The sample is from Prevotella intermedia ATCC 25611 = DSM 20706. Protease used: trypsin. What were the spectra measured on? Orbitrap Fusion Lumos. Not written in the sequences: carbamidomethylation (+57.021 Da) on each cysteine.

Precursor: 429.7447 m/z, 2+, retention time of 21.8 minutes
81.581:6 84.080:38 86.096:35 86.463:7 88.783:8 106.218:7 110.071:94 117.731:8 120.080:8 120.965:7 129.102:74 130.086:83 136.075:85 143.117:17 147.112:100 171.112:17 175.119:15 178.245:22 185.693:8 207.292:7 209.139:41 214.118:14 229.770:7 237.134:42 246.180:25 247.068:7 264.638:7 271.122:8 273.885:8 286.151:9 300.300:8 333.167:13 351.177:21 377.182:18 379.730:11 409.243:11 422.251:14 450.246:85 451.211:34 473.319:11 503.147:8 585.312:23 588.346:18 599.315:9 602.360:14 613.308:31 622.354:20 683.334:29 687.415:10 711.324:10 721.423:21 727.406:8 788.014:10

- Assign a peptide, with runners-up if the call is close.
    HVNVYVK: 99%

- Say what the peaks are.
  {"y1": 147.112, "y2": 246.180, "y3": 409.243, "y5": 622.354, "y6": 721.423, "b2": 237.134, "b3": 351.177, "b4": 450.246, "b5": 613.308, "y1-18": 129.102, "y1-17": 130.086, "b3-18": 333.167, "a2": 209.139, "a4": 422.251, "a5": 585.312, "internal VN": 214.118, "internal NVY": 377.182, "Imm-K-17": 84.080, "Imm-H": 110.071, "Imm-Y": 136.075}

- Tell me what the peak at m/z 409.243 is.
  The signal at m/z 409.243 is annotated y3: the last 3 residues (YVK), charge 1+.

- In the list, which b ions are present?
  b2, b3, b4 and b5.

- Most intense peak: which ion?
  m/z: 147.112 | Ion: y1 | Description: the last residue (K), charge 1+

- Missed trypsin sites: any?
  No site was missed.